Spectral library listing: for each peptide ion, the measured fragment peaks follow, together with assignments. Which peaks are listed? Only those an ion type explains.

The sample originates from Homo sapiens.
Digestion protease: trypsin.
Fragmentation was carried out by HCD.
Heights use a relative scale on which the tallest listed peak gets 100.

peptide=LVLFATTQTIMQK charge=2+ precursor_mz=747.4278
213.160 : 100 "b2"
185.165 : 88 "a2"
1021.533 : 65 "y9"
950.502 : 46 "y8"
1168.598 : 40 "y10"
406.212 : 36 "y3"
233.164 : 33 "int(LF-CO)"
326.242 : 29 "b3"
261.161 : 26 "int(LF)"
849.453 : 24 "y7"
1281.686 : 24 "y11"
120.082 : 21 "Imm-F"
147.113 : 18 "y1"
620.347 : 17 "y5"
275.174 : 15 "y2"
332.196 : 9 "int(LFA)"
519.295 : 8 "y4"
258.146 : 7 "y2-NH3"
219.114 : 6 "int(FA)"
257.160 : 6 "y2-H2O"
129.103 : 6 "y1-H2O"
230.115 : 5 "int(TQ)"
130.087 : 5 "y1-NH3"
P(correct): 90%